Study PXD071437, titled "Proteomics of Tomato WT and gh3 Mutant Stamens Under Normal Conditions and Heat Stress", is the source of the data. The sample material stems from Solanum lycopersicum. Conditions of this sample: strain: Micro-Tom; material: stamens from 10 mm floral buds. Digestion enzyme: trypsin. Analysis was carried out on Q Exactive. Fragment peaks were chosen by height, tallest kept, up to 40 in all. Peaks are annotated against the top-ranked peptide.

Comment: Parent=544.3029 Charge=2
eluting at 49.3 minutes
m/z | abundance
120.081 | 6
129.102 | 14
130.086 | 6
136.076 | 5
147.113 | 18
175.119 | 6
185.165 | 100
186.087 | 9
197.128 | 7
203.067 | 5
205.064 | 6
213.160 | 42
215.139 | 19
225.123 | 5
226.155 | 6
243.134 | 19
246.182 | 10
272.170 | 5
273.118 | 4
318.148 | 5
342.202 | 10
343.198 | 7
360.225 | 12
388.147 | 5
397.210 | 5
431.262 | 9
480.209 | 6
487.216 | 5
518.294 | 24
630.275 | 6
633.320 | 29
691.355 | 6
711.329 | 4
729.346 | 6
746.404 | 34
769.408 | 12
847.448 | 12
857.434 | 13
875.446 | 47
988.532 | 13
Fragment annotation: 147.113: y1 +K; 246.182: y2 +V; 360.225: y3 +N; 431.262: y4 +A; 518.294: y5 +S; 633.320: y6 +D; 746.404: y7 +L; 875.446: y8 +E; 988.532: y9 +L; 213.160: b2 +VL; 342.202: b3 +E; 129.102: y1-H2O; 130.086: y1-NH3; 343.198: y3-NH3; 857.434: y8-H2O; 185.165: a2; 186.087: internal-AN; 203.067: internal-DS; 215.139: internal-LE-CO; 225.123: internal-LE-H2O; 243.134: internal-LE; 273.118: internal-SAN; 388.147: internal-DSAN
ID: VLELDSANVK
Confidence in the match: 0.99
Elemental formula: C47H82N12O17 | Calculated monoisotopic mass: 1086.5921 Da | Error: -0.8 ppm | Share of listed intensity explained: 81% | Observed mass: 1086.591 Da